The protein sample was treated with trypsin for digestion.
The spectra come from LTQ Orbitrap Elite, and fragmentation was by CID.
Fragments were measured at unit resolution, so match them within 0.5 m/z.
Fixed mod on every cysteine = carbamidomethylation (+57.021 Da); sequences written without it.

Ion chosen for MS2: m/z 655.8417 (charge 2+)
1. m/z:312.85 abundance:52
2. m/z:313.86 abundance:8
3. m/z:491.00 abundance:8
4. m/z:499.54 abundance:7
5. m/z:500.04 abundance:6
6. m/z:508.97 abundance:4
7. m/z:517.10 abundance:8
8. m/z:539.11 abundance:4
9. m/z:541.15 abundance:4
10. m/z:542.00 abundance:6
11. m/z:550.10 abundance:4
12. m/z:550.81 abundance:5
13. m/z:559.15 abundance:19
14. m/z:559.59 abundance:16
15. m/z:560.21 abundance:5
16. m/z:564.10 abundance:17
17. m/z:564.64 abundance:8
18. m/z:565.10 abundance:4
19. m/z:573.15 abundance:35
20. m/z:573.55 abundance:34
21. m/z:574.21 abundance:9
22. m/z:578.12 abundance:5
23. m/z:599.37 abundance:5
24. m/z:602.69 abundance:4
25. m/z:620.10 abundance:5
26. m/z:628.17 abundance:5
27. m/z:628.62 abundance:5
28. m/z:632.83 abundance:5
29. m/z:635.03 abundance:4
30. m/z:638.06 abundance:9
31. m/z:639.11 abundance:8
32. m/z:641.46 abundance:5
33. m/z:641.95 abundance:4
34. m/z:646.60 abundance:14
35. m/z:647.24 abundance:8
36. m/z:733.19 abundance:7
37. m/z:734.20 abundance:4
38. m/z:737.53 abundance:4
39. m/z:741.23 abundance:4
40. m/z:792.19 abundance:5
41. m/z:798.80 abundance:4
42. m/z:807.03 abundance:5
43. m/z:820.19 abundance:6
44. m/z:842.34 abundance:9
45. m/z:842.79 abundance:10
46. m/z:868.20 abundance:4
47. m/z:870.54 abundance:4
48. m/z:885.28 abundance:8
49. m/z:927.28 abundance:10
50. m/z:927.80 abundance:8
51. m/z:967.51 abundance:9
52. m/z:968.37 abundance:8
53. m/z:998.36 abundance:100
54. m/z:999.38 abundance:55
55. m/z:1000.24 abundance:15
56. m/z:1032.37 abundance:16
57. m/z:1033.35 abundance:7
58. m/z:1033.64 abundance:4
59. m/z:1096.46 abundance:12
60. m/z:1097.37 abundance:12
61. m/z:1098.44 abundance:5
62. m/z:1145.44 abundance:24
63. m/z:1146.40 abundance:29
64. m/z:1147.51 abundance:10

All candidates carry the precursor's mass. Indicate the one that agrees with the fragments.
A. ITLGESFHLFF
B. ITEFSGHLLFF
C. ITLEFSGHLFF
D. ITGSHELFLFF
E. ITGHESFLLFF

B

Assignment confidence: 0.99
Identified fragments: y2 (312.85), y4 (539.11), a5 (550.10), b10^2 (573.15), b5 (578.12), b6 (635.03), p-H2O^2 (646.60), y6 (733.19), y6+i (734.20), b8 (885.28), y8 (967.51), b9 (998.36), b9+i (999.38), y9 (1096.46), b10 (1145.44)